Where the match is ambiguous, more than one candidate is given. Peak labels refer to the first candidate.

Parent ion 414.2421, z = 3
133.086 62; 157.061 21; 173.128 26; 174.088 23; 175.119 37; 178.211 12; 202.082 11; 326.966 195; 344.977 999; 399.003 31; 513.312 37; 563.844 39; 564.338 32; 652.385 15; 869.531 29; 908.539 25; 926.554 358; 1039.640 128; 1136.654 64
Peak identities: a2 174.09; y1 175.12; b2 202.08; y4 513.31; y10++ 563.84; y5-NH3 652.39; y7 869.53; y8-H2O 908.54; y8 926.55; y9 1039.64
Proposed sequence: NSLGSIRPQIR
Match confidence: almost certain, 99%
Theoretical neutral mass: 1239.7048 Da; Error: -0.2 ppm; Explained intensity: 33%; Bonds covered: 6 of 10; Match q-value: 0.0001; Neutral mass: 1239.704 Da; Residues whose order the peaks leave open: S5-R7, P8-I10

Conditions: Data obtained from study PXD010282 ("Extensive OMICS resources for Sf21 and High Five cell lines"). The study covers Spodoptera frugiperda and Trichoplusia ni. The sample: strain: High Five; material: cells; extract: tryptic peptides, high pH reversed-phase prefractionated; method: MaxQuant Andromeda peak list, HCD FTMS. The digestion used trypsin. Fragments with a clear isotope pattern were recalculated as singly charged ions.